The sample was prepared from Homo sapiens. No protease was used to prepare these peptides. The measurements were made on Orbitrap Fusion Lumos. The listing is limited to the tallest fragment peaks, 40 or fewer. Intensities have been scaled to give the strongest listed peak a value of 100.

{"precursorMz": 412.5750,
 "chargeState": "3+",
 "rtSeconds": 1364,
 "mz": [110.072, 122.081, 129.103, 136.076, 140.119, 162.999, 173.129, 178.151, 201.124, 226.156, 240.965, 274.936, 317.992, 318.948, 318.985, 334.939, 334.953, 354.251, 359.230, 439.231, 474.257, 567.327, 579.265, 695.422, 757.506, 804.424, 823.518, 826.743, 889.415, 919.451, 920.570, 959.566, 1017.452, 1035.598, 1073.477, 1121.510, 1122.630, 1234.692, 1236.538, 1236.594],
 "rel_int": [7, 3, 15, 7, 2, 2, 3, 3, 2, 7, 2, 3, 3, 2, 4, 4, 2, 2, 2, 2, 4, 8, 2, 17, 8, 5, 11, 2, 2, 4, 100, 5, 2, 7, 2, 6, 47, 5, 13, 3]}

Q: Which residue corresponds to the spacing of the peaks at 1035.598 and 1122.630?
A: The difference is 87.032, which corresponds to serine (S), residue mass 87.032.

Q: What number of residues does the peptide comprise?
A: The peptide has 10 residues.

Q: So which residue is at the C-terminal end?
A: Y (tyrosine).

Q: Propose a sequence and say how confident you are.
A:
  LSDPKKKTRY - very high, 99%

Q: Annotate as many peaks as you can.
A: 136.076 -> immonium Y, 173.129 -> a2+, 201.124 -> b2+, 226.156 -> int PK, 354.251 -> int PKK, 439.231 -> y3+, 567.327 -> y4+, 695.422 -> y5+, 823.518 -> y6+, 920.570 -> y7+, 1035.598 -> y8+, 1122.630 -> y9+